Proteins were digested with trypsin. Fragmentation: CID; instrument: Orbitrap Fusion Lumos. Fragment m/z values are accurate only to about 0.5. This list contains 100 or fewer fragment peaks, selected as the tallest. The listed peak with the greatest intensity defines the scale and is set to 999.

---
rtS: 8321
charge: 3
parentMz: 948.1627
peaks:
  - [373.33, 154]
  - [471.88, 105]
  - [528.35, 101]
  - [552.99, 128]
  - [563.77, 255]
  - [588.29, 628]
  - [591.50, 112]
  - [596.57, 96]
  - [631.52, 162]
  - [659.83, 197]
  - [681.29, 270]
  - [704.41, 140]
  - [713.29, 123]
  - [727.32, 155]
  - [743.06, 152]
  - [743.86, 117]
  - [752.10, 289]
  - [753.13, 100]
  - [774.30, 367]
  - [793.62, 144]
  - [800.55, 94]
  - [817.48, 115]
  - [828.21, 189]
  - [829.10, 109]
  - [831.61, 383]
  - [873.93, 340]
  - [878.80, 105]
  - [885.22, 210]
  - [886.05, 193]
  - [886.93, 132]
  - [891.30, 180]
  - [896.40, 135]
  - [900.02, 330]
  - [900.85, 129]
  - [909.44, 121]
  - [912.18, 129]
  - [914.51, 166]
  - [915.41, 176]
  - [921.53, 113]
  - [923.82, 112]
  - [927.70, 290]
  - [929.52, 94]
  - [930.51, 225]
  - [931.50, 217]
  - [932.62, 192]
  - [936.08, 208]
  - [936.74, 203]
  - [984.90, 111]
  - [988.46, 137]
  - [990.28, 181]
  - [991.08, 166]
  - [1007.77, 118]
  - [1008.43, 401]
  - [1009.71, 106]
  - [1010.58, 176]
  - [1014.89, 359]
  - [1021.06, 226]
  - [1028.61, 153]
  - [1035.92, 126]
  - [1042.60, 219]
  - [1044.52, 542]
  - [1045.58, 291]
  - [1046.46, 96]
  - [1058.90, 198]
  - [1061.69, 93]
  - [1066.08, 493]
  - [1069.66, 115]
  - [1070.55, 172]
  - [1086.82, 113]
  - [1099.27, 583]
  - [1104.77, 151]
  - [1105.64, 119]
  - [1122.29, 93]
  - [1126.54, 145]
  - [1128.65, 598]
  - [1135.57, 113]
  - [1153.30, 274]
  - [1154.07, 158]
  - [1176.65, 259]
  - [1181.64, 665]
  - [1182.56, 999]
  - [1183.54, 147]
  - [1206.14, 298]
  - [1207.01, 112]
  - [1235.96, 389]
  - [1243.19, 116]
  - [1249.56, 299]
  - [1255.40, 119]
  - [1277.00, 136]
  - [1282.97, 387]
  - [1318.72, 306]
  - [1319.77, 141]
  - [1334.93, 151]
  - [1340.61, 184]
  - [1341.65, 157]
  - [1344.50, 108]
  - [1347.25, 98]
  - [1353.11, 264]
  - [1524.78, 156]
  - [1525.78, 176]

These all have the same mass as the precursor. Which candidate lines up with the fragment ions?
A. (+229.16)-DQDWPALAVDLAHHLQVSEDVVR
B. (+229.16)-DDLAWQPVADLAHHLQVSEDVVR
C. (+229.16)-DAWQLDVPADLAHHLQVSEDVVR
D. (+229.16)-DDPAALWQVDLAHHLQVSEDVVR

(+229.16)-DQDWPALAVDLAHHLQVSEDVVR, listed as A. Matched b and y ions per candidate: 20 for A, 18 for B, 17 for C and 18 for D.

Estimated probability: 99%
Fragment assignments:
y3: 373.33
b3: 588.29
y10^2+: 591.50
y11^2+: 659.83
y6: 704.41
b11^2+: 727.32
y13-18^2+ or b18^3+: 743.06
y13^2+: 752.10
b4: 774.30
b13^2+: 831.61
b14^2+: 900.02
y8-17 or a6: 914.51
y8: 931.50
y9: 1044.52
y9 iso1: 1045.58
b17^2+: 1070.55
b8: 1126.54
y10: 1181.64
b20^2+: 1235.96
y22^2+: 1249.56
y11: 1318.72
y11 iso1: 1319.77
b22^2+: 1334.93
b10: 1340.61
b10 iso1: 1341.65
b12: 1524.78
b12 iso1: 1525.78